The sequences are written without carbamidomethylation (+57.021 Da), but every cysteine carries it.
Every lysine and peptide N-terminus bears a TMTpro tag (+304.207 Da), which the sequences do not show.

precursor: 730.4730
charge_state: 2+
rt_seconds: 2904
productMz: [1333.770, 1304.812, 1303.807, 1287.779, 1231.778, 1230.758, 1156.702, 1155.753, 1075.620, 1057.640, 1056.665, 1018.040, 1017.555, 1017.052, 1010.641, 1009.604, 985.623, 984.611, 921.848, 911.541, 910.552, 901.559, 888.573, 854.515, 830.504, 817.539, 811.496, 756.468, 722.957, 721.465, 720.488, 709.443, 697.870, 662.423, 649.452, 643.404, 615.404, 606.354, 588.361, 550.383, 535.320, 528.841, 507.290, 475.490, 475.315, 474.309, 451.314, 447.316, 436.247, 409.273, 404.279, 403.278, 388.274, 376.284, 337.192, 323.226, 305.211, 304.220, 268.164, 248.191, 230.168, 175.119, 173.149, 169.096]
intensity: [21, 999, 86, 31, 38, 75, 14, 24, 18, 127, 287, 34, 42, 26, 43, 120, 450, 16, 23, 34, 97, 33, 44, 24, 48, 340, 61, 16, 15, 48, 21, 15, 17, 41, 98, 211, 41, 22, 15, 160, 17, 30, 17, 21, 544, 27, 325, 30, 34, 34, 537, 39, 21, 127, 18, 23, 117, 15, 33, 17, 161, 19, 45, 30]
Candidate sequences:
1. VAPAPAVVK, almost certain
Mods: only the fixed ones
Elemental formula: C56[13C]14H120N12[15N]4O16
Calculated mass: 1458.9419 Da
Precursor mass error: -7.2 ppm
Stretches of unproven order: none
Peak identities:
mz,ion
451.314,y1
550.383,y2
649.452,y3
720.488,y4
817.539,y5
409.273,y5(2+)
888.573,y6
985.623,y7
1056.665,y8
528.841,y8(2+)
404.279,b1
475.315,b2
643.404,b4
811.496,b6
910.552,b7
376.284,a1
447.316,a2
721.465,precursor-H2O(2+)
169.096,internal AP
268.164,internal PAV
535.320,internal PAPAVV
305.211,whole tag

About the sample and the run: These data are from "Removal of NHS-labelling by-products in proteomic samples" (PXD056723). Organisms in this study: Homo sapiens and Bos taurus. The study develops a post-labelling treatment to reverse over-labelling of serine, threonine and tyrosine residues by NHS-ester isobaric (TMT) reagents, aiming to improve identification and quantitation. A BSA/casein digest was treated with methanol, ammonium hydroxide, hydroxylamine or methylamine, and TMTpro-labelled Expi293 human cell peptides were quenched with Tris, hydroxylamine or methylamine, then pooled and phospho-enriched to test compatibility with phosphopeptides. Experimental condition: strain: Expi293; material: cell line tryptic peptides; treatment: Tris quench. Enzymatic digestion was performed using trypsin. The mass spectrometer used was Orbitrap Ascend, with HCD as the fragmentation method.